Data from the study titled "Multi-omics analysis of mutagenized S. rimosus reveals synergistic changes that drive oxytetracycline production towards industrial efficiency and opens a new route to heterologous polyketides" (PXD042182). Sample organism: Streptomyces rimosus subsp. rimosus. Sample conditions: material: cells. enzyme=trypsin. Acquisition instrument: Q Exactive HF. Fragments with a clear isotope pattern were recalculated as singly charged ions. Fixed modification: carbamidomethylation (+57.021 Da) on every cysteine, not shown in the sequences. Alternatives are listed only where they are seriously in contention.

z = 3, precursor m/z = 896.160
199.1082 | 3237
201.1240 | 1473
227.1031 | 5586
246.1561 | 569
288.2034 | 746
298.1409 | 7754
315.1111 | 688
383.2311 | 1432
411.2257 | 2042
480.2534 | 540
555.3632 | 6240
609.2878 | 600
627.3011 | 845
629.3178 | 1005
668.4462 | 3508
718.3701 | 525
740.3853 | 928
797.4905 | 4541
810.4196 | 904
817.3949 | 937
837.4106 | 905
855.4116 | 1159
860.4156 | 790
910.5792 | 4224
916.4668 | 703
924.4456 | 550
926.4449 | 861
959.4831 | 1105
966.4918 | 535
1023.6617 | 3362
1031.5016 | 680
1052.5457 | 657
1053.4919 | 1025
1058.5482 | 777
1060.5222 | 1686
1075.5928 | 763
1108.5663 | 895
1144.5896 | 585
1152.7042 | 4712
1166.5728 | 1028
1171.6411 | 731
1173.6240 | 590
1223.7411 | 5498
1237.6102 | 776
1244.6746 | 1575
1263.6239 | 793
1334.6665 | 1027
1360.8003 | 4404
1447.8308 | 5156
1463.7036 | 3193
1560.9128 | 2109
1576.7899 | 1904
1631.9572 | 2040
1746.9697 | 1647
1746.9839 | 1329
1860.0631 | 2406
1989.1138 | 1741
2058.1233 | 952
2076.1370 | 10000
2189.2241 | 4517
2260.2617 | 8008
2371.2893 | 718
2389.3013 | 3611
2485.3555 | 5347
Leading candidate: TVPEALSELDALSHAELLELPIVAR (almost certain)
Modifications: none; Calculated mass: 2685.4589 Da; Matched intensity: 73%; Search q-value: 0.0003; Order not fixed by the main ion series: T1-V2, P21-I22, A24-R25
Explained peaks: 2076.1370: y19; 2260.2617: y21; 298.1409: internal PEA; 555.3632: y5; 227.1031: internal PE; 1223.7411: y11; 1447.8308: y13; 1152.7042: y10; 797.4905: y7; 2189.2241: y20; 1360.8003: y12; 910.5792: y8; 2389.3013: y22; 668.4462: y6; 1023.6617: y9; 199.1082: internal PE-CO; 1860.0631: y17; 1560.9128: y14; 411.2257: internal PEAL; 1631.9572: y15; 1989.1138: y18; 1746.9697: y16; 201.1240: b2; 2058.1233: y19-H2O; 1108.5663: b11-H2O; 627.3011: internal PEALSE; 1171.6411: b22++; 2371.2893: y22-H2O; 246.1561: y2